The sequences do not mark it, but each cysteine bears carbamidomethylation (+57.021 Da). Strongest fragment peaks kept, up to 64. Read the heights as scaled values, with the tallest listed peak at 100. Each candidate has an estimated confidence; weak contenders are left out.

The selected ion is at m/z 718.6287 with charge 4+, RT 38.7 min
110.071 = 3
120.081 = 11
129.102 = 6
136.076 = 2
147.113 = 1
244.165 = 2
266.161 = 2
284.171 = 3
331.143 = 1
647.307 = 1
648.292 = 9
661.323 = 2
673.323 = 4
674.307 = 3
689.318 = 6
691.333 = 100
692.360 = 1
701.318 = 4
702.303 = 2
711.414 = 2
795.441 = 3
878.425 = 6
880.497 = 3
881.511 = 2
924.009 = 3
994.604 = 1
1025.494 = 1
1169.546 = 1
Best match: KIFTSDADFSGITNDHKLAVSQVIHK 90%
Modified residues: none; Theoretical neutral mass: 2870.4927 Da; Intensity explained: 26%; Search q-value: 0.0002; Neutral mass: 2870.486 Da; Order not shown by the fragments: K1-D6, A7-D8, T13-K17, A19-V20, S21-I24
Peak assignments: 110.071 imm. H, 120.081 imm. F, 129.102 y1-H2O, 147.113 y1, 266.161 y2-H2O, 284.171 y2, 692.360 b6, 711.414 y6, 795.441 y14^2+, 878.425 b8, 880.497 y16^2+, 881.511 y8, 924.009 y17^2+, 994.604 y9, 1025.494 b9, 1169.546 b11

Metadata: Proteins were digested with trypsin. The peptides were measured on Q Exactive HF-X.